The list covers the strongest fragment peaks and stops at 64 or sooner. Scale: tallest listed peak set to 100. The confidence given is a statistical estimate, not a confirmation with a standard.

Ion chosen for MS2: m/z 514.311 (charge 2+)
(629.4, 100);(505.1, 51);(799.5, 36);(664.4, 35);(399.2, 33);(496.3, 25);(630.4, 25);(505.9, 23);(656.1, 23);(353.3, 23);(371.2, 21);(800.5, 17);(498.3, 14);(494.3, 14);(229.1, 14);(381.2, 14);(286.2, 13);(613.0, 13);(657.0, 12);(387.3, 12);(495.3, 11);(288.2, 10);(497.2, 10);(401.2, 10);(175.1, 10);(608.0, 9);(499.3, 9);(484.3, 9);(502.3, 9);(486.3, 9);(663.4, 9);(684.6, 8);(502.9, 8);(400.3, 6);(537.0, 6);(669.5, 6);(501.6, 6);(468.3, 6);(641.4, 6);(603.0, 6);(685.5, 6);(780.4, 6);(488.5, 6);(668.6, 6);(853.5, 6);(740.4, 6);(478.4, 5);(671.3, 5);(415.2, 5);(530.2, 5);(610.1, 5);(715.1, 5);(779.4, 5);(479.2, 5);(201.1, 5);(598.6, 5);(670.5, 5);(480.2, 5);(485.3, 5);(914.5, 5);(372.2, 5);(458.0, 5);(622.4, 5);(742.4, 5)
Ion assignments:
175.1  y1 +R
288.2  y2 +L
387.3  y3 +V
629.4  y5 +IE
742.4  y6 +L
799.5  y7 +G
914.5  y8 +D
458.0  y8²⁺
229.1  b2 +LD
286.2  b3 +G
399.2  b4 +L
641.4  b6 +IE
740.4  b7 +V
853.5  b8 +L
498.3  y4-H2O
381.2  b4-H2O
494.3  b5-H2O
201.1  a2
371.2  a4
484.3  a5
505.1  precursor-H2O²⁺
630.4  y5+i
800.5  y7+i
Assignment: LDGLIEVLR [very strong, 99%]
Modified residues: none; Share of listed intensity explained: 53%; Bonds covered: 7 of 8; Stretches of unproven order: I5-E6

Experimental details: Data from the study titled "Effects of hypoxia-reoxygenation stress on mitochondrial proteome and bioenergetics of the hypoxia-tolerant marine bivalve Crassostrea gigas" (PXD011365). The sample derives from Magallana gigas. Recorded for this sample: material: gill mitochondria; extract: phosphoprotein-enriched mitochondrial proteins. The protein sample was treated with trypsin for digestion. Low-resolution MS/MS; allow 0.5 m/z on fragment masses.